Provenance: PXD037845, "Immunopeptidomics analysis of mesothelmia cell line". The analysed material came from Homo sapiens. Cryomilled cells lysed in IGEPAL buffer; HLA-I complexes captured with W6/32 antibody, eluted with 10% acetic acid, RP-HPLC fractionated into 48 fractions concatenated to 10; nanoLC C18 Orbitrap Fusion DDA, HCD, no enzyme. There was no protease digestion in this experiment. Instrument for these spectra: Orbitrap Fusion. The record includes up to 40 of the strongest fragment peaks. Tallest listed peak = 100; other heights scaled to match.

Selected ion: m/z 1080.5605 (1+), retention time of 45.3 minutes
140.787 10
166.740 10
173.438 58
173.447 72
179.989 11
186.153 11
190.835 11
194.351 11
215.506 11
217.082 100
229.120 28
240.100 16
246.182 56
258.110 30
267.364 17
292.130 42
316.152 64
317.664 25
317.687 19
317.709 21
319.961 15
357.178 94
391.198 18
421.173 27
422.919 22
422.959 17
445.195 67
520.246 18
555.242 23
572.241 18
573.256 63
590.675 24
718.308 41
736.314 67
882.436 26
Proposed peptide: SEVEQYVKV (99%)
Elemental formula: C48H77N11O17
Intensity explained: 65%
Protein match: Cytoplasmic dynein 1 heavy chain 1 (DYNC1H1, Q14204)
Species: Homo sapiens
Order not fixed by the main ion series: S1-E2, K8-V9
Ion assignments: 246.182 -> y2, 217.082 -> b2, 316.152 -> b3, 445.195 -> b4, 573.256 -> b5, 736.314 -> b6, 555.242 -> b5-H2O, 718.308 -> b6-H2O, 229.120 -> int EV, 240.100 -> int EQ-H2O, 258.110 -> int EQ, 292.130 -> int QY, 357.178 -> int VEQ, 391.198 -> int QYV, 421.173 -> int EQY, 520.246 -> int VEQY